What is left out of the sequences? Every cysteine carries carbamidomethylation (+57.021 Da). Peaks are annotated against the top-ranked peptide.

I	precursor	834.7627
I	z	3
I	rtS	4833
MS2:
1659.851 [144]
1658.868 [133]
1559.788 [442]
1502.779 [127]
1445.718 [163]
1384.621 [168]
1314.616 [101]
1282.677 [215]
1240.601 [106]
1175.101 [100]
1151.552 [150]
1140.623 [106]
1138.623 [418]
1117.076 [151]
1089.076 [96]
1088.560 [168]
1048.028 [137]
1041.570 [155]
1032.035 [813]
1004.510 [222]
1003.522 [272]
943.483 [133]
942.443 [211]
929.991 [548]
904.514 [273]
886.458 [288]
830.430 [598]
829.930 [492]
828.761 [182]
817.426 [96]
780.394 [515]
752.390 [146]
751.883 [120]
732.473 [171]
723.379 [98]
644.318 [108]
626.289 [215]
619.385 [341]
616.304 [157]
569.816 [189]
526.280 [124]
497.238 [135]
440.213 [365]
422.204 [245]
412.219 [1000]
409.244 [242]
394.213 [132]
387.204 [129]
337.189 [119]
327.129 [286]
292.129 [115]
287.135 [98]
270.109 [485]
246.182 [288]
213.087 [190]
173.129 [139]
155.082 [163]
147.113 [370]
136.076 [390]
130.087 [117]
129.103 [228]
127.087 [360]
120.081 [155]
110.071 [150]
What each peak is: immonium H (110.071); immonium F (120.081); a2 (127.087); y1-H2O (129.103); y1-NH3 (130.087); immonium Y (136.076); y1 (147.113); b2 (155.082); internal PD (213.087); y2 (246.182); b3 (270.109); internal GFS (292.129); b4 (327.129); y3 (409.244); a5 (412.219); b5-H2O (422.204); b5 (440.213); b6 (497.238); y10++ (569.816); y5 (619.385); b7-H2O (626.289); y13++ (723.379); y6 (732.473); y14++ (751.883); y14++ isotope (752.390); y15++ (780.394); parent-H2O+++ (828.761); y16++ (829.930); y16++ isotope (830.430); y17++ (886.458); y8 (904.514); y18++ (929.991); b20++ (942.443); b10 (943.483); y19++ (1003.522); y20++ (1032.035); y9 (1041.570); y21++ (1088.560); y22++ (1117.076); y10 (1138.623); y12 (1282.677); y13 (1445.718); y14 (1502.779); y15 (1559.788); y16 (1658.868)
Peptide call: GPDGLGFSIVGGYGSPHGDLPIYVK [99%]
Precursor mass error: +2.9 ppm
Bonds covered: 20 of 24
Source protein: Multiple PDZ domain protein (Mpdz, Q8VBX6)
Location: 1978-2002
Measured neutral mass: 2501.266 Da

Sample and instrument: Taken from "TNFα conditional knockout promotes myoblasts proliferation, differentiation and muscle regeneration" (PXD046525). The biological source of the sample is Mus musculus. Conditions of this sample: material: primary myoblasts; genotype: floxed control (Tnf flox); time: 2 days differentiation; extract: cytoplasmic protein fraction. Protease: trypsin. Data were collected with HCD fragmentation on Orbitrap Exploris 480.